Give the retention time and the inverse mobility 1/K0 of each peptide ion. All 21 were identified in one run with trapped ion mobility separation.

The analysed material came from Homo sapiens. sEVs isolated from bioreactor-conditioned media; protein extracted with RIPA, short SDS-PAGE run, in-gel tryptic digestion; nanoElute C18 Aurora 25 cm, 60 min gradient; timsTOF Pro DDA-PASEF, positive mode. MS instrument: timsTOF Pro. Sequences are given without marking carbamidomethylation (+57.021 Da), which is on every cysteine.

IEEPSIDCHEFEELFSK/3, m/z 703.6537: 44.3 min, 1/K0 0.869
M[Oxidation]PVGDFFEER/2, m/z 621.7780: 30.6 min, 1/K0 0.920
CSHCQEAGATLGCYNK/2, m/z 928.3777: 12.7 min, 1/K0 1.092
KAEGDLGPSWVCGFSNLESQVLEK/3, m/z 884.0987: 49.6 min, 1/K0 0.990
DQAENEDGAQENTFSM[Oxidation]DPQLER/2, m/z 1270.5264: 25.7 min, 1/K0 1.235
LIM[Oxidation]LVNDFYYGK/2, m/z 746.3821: 43.0 min, 1/K0 1.031
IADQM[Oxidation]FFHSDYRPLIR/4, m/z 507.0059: 31.6 min, 1/K0 0.808
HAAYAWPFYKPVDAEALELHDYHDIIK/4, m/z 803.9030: 42.5 min, 1/K0 1.071
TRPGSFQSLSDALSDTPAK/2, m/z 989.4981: 31.9 min, 1/K0 1.166
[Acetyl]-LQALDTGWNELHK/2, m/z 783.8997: 37.5 min, 1/K0 1.071
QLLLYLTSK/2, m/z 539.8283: 37.4 min, 1/K0 0.887
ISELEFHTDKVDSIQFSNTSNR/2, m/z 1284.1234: 31.3 min, 1/K0 1.282
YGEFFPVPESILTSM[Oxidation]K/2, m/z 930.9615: 49.9 min, 1/K0 1.110
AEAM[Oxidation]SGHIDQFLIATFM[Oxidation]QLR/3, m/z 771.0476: 51.9 min, 1/K0 1.020
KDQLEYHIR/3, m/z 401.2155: 12.6 min, 1/K0 0.725
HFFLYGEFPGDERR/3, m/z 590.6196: 32.5 min, 1/K0 0.877
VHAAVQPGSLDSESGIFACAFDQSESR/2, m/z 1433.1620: 40.6 min, 1/K0 1.319
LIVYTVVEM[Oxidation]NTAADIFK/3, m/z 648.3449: 48.7 min, 1/K0 0.914
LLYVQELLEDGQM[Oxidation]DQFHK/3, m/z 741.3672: 45.3 min, 1/K0 0.962
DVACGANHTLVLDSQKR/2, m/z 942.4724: 17.1 min, 1/K0 1.134
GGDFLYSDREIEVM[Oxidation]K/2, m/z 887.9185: 28.1 min, 1/K0 1.125